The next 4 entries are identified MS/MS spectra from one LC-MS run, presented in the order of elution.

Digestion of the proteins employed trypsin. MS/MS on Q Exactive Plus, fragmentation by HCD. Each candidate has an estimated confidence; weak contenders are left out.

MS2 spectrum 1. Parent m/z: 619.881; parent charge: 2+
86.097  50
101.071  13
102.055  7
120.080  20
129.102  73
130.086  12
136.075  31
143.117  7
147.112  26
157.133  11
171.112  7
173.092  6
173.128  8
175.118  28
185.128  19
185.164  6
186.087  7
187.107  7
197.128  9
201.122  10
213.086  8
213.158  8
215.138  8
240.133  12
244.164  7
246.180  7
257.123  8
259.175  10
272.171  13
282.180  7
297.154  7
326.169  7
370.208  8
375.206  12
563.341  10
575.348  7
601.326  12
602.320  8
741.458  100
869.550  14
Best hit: IAGQKPVVTVAR
Match confidence: probable, 90%
Calculated mass: 1237.7507 Da
Stretches of unproven order: G3-Q4, P6-A11
Peak annotations: 175.118 = y(1); 741.458 = y(7); 869.550 = y(8); 563.341 = y(11)++; 185.128 = b(2); 370.208 = b(4); 157.133 = a(2); 257.123 = int AGQ; 86.097 = Imm-L/I; 101.071 = Imm-Q

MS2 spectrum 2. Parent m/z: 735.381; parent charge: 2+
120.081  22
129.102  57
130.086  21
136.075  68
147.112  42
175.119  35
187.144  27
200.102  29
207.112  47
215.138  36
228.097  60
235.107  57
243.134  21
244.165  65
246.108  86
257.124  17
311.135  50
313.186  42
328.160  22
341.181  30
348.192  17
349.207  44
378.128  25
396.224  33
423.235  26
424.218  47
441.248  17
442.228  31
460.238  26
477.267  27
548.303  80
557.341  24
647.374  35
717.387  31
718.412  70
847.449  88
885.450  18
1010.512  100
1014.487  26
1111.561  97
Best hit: SGTLTYEAVAQTTK
Match confidence: secure, 99%
Calculated mass: 1468.7409 Da
Stretches of unproven order: S1-T3
Peak annotations: 147.112 = y(1); 349.207 = y(3); 477.267 = y(4); 548.303 = y(5); 647.374 = y(6); 718.412 = y(7); 847.449 = y(8); 1010.512 = y(9); 1111.561 = y(10); 246.108 = b(3); 460.238 = b(5); 129.102 = y(1)-H2O; 130.086 = y(1)-NH3; 228.097 = b(3)-H2O; 341.181 = b(4)-H2O; 442.228 = b(5)-H2O; 187.144 = int TL-CO; 200.102 = int AQ; 215.138 = int TL; 136.075 = Imm-Y

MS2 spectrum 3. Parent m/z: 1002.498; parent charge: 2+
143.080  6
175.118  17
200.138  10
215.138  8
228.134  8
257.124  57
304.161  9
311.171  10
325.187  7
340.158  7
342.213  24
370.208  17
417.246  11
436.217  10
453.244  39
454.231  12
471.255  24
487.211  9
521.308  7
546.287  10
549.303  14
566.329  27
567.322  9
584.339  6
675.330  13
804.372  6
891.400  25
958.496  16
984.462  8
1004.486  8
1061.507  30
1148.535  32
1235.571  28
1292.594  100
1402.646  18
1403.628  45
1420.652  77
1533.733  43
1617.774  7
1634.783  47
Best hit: AANITIQGSSGLSEEEIER
Match confidence: secure, 99%
Calculated mass: 2002.9807 Da
Stretches of unproven order: none
Peak annotations: 175.118 = y(1); 304.161 = y(2); 417.246 = y(3); 546.287 = y(4); 675.330 = y(5); 804.372 = y(6); 891.400 = y(7); 1004.486 = y(8); 1061.507 = y(9); 1148.535 = y(10); 1235.571 = y(11); 1292.594 = y(12); 1420.652 = y(13); 1533.733 = y(14); 1634.783 = y(15); 143.080 = b(2); 257.124 = b(3); 370.208 = b(4); 471.255 = b(5); 584.339 = b(6); 1402.646 = y(13)-H2O; 1403.628 = y(13)-NH3; 453.244 = b(5)-H2O; 454.231 = b(5)-NH3; 566.329 = b(6)-H2O; 342.213 = a(4); 200.138 = int NI-CO; 215.138 = int IT; 228.134 = int NI

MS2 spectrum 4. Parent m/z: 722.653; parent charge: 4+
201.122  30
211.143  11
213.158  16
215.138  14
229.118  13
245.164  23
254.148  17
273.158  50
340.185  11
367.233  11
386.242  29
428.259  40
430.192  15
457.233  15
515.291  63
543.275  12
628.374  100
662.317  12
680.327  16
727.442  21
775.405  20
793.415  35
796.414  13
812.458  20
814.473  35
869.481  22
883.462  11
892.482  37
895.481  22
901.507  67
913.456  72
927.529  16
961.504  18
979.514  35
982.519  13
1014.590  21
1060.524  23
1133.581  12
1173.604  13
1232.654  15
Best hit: LGHAVDSIVSPGVIVSGGEVISSVLSPGVR
Match confidence: probable, 90%
Calculated mass: 2886.5815 Da
Stretches of unproven order: L1-S7, P11-G12, I14-V20, P27-R30
Peak annotations: 428.259 = y(4); 515.291 = y(5); 628.374 = y(6); 727.442 = y(7); 814.473 = y(8); 901.507 = y(9); 1014.590 = y(10); 680.327 = b(7); 793.415 = b(8); 892.482 = b(9); 979.514 = b(10); 1133.581 = b(12); 1232.654 = b(13); 869.481 = y(18)-NH3++; 662.317 = b(7)-H2O; 775.405 = b(8)-H2O; 961.504 = b(10)-H2O; 201.122 = int SI; 213.158 = int IV; 229.118 = int EV; 254.148 = int PGV; 367.233 = int PGVI